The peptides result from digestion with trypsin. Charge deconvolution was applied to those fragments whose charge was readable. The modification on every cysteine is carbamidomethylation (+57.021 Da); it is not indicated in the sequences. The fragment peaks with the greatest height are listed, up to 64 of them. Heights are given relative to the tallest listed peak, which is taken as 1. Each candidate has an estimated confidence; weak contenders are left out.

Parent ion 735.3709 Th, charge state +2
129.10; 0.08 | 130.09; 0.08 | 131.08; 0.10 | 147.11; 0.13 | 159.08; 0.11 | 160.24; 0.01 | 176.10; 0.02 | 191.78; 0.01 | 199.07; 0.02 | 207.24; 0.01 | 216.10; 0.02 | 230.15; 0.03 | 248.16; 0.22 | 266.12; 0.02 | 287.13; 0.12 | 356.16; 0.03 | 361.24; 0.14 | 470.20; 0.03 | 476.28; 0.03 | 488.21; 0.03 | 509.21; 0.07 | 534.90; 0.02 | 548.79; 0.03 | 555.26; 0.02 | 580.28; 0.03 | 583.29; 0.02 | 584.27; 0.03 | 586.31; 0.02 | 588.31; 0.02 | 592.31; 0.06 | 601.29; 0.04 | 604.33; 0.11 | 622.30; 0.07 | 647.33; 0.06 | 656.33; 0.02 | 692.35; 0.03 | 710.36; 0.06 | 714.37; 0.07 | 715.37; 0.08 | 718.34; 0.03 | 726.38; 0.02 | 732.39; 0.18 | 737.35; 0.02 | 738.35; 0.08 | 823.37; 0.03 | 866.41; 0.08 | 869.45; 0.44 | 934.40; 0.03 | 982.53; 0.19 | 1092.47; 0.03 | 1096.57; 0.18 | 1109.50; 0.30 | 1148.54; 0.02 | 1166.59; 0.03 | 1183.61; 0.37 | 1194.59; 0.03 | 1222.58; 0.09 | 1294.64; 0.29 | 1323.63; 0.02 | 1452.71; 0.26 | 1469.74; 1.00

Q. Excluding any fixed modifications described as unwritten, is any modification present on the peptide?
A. No, there is none to report.

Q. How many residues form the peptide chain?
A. It has 13 residues.

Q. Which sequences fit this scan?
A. SAQSNLHQQDLTK (0.99)

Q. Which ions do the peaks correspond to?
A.
147.11 y1+
248.16 y2+
361.24 y3+
476.28 y4+
604.33 y5+
732.39 y6+
869.45 y7+
982.53 y8+
1096.57 y9+
548.79 y9++
1183.61 y10+
592.31 y10++
656.33 y11++
159.08 b2+
287.13 b3+
488.21 b5+
601.29 b6+
738.35 b7+
866.41 b8+
1109.50 b10+
555.26 b10++
1222.58 b11+
1323.63 b12+
129.10 y1-H2O+
130.09 y1-NH3+
230.15 y2-H2O+
586.31 y5-H2O+
714.37 y6-H2O+
715.37 y6-NH3+
1166.59 y10-NH3+
1294.64 y11-NH3+
647.33 y11-H2O++
356.16 b4-H2O+
470.20 b5-H2O+
584.27 b6-NH3+
1092.47 b10-NH3+
131.08 a2+
710.36 a7+
1194.59 a11+
1469.74 prec+
216.10 internal QS
266.12 internal HQ
509.21 internal HQQD